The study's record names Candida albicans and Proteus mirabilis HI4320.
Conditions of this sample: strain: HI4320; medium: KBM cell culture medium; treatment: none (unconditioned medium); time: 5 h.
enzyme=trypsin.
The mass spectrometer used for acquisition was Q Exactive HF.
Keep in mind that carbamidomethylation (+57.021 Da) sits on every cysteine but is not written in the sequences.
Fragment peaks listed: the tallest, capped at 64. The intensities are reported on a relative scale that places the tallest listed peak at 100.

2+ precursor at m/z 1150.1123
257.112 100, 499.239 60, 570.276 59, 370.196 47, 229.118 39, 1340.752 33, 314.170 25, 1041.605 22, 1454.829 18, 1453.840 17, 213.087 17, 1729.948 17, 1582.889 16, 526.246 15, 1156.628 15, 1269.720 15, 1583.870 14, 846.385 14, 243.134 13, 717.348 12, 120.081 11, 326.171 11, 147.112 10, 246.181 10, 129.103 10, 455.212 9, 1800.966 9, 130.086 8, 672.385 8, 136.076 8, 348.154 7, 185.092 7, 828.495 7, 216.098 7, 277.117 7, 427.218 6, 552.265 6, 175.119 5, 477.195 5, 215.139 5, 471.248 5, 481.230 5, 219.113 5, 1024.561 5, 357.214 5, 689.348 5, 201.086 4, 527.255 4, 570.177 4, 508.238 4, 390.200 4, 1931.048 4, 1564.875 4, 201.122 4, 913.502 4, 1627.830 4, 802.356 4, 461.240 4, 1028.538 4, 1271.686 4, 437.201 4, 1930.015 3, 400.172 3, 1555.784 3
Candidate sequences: {"[Delta:H(2)C(2)]-TELEAFEIALDNVRPTVEVK": 0.90}
Modified residues: an acetaldehyde adduct on the N-terminus | Monoisotopic mass: 2298.2107 Da | Mass error: -0.3 ppm | Backbone bonds with an ion: 14 of 19 | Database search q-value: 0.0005 | Measured neutral mass: 2298.210 Da
Annotation: y1 = 147.112 | y2 = 246.181 | y6 = 672.385 | y7 = 828.495 | y9 = 1041.605 | y10 = 1156.628 | y11 = 1269.720 | y12 = 1340.752 | y13 = 1453.840 | y14 = 1582.889 | y15 = 1729.948 | y16 = 1800.966 | y17 = 1930.015 | b2 = 257.112 | b3 = 370.196 | b4 = 499.239 | b5 = 570.276 | b6 = 717.348 | b7 = 846.385 | b14 = 1627.830 | y1-H2O = 129.103 | y1-NH3 = 130.086 | y3-H2O = 357.214 | y14-H2O = 1564.875 | b4-H2O = 481.230 | b5-H2O = 552.265 | a2 = 229.118 | a6 = 689.348 | int EA = 201.086 | int TV = 201.122 | int EL-CO = 215.139 | int AF = 219.113 | int EL = 243.134 | int FE = 277.117 | int LEA = 314.170 | int EAF = 348.154 | int FEI = 390.200 | int PTVE = 427.218 | int LEAF = 461.240 | int EAFE = 477.195 | imm(F) = 120.081